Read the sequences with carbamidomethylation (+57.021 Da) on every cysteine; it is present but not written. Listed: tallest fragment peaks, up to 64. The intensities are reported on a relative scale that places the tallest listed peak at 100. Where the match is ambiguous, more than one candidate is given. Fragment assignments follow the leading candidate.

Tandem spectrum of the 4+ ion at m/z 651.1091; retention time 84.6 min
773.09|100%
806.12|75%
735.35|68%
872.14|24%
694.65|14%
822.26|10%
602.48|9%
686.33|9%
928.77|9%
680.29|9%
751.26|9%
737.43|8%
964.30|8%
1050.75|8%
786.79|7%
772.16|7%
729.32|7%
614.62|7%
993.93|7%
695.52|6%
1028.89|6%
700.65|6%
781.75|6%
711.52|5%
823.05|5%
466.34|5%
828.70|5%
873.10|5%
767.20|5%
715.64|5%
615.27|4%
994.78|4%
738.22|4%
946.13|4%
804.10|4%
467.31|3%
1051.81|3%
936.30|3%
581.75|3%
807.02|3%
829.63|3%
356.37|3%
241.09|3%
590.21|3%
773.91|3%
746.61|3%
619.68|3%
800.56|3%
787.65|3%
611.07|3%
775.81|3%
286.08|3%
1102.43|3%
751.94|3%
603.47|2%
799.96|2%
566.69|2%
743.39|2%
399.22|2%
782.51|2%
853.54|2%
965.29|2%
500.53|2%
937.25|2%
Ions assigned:
711.52 → y6
872.14 → y15 2+
928.77 → y16 2+
686.33 → y18 3+
735.35 → y19 3+
773.09 → y20 3+
806.12 → y21 3+
286.08 → b3
399.22 → b4
946.13 → b17 2+
680.29 → y18-H2O 3+
Sequence: N(+0.98)AVLFEAISLIIHHDSEPNLLVR
Reliability: good
Mods: deamidation on N1
Precursor mass error: +4.2 ppm
Explained intensity: 56%
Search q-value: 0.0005
Neutral mass: 2600.407 Da

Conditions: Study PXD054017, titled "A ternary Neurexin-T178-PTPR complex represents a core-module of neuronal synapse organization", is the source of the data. Species in the dataset: Mus musculus and Rattus norvegicus. Experimental condition: material: brain membrane fraction; treatment: affinity purification with anti-NRX1-3; method: Orbitrap Elite, CID top10. Digestion enzyme: trypsin. The fragments were produced by CID. MS2 resolution: low (0.5 m/z tolerance).